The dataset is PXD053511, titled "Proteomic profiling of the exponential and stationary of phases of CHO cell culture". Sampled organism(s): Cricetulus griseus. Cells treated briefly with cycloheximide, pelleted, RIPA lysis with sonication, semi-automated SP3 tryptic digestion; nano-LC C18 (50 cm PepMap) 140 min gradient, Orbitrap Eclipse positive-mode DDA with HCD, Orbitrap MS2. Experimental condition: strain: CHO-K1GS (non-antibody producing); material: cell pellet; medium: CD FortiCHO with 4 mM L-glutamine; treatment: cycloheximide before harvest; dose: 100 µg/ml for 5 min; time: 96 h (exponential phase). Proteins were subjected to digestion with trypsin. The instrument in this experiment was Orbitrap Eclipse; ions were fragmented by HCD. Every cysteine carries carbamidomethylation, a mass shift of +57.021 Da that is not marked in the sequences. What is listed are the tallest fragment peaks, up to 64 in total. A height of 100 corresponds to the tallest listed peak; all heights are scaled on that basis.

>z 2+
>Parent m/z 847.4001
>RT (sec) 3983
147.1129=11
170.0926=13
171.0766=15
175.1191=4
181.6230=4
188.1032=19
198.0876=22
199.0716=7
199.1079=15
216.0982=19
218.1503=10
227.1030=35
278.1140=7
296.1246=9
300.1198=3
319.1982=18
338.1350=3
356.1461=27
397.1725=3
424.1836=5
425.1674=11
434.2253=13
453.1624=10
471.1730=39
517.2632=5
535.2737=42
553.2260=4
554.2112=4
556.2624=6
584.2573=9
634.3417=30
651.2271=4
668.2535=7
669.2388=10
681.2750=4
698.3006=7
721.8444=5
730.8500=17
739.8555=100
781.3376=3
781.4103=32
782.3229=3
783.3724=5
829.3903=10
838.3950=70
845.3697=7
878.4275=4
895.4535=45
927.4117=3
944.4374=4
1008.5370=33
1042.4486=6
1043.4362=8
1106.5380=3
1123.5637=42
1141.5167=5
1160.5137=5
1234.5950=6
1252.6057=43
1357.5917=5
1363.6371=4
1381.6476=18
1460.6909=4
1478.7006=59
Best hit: QSPEEDLNFVTDTAK 99%
Chemical formula: C72H112N18O29 | Calculated monoisotopic mass: 1692.7843 Da | Precursor error: +0.8 ppm | Precursor neutral mass: 1692.786 Da | Order taken from the database: none
Interpreted peaks:
ion	m/z
y1	147.1129
a2	188.1032
b2-H2O	198.0876
b2-NH3	199.0716
internal-PE-CO	199.1079
b2	216.0982
y2	218.1503
internal-PE	227.1030
b3-NH3	296.1246
y3	319.1982
internal-PEE-H2O	338.1350
internal-PEE	356.1461
b4-H2O	424.1836
b4-NH3	425.1674
y4	434.2253
internal-PEED	471.1730
y5-H2O	517.2632
y5	535.2737
b5-H2O	553.2260
b5-NH3	554.2112
internal-PEEDL	584.2573
y6	634.3417
b6-H2O	668.2535
b6-NH3	669.2388
internal-PEEDLN	698.3006
y13-H2O²⁺	730.8500
y13²⁺	739.8555
b7-H2O	781.3376
y7	781.4103
b7-NH3	782.3229
y14²⁺	783.3724
precursor-H2O²⁺	838.3950
y8-NH3	878.4275
y8	895.4535
y9	1008.5370
b9-H2O	1042.4486
b9-NH3	1043.4362
y10-NH3	1106.5380
y10	1123.5637
b10-H2O	1141.5167
y11-H2O	1234.5950
y11	1252.6057
b12-H2O	1357.5917
y12-H2O	1363.6371
y12	1381.6476
y13-H2O	1460.6909
y13	1478.7006